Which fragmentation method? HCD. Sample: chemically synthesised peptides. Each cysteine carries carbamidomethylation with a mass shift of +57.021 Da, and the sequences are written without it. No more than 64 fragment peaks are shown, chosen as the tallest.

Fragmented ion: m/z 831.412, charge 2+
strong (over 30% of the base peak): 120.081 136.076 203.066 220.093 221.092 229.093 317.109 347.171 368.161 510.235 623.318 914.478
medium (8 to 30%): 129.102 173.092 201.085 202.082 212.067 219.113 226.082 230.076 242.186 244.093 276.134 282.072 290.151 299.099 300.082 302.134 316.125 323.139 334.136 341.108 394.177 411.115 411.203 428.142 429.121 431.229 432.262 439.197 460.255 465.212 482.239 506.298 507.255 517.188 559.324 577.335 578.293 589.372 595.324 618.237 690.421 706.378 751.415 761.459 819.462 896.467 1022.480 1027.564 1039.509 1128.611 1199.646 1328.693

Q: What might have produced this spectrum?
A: YGFAALKYLTAENNS
P(correct): 99%

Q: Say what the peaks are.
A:
- imm(F), 120.081
- imm(Y), 136.076
- internal TA, 173.092
- y2-H2O, 202.082
- y2-NH3, 203.066
- internal FA, 219.113
- y2, 220.093
- b2, 221.092
- internal EN-H2O, 226.082
- internal NN, 229.093
- internal LK, 242.186
- internal EN, 244.093
- internal GFA, 276.134
- internal FAA, 290.151
- internal TAE, 302.134
- y3-H2O, 316.125
- y3-NH3, 317.109
- y3, 334.136
- internal GFAA, 347.171
- b3, 368.161
- a4, 411.203
- b4, 439.197
- a5, 482.239
- internal KYLT, 506.298
- b5, 510.235
- y5-NH3, 517.188
- a6, 595.324
- y6-NH3, 618.237
- b6, 623.318
- b7, 751.415
- b8-H2O, 896.467
- b8, 914.478
- y9-NH3, 1022.480
- b9, 1027.564
- y9, 1039.509
- b10, 1128.611
- b11, 1199.646
- b12, 1328.693

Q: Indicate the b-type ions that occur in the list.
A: b2, b3, b4, b5, b6, b7, b8, b9, b10, b11 and b12.

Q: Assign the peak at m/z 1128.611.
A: The signal at m/z 1128.611 is annotated b10: the first 10 residues (YGFAALKYLT), charge 1+.

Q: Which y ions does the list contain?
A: y2, y3 and y9.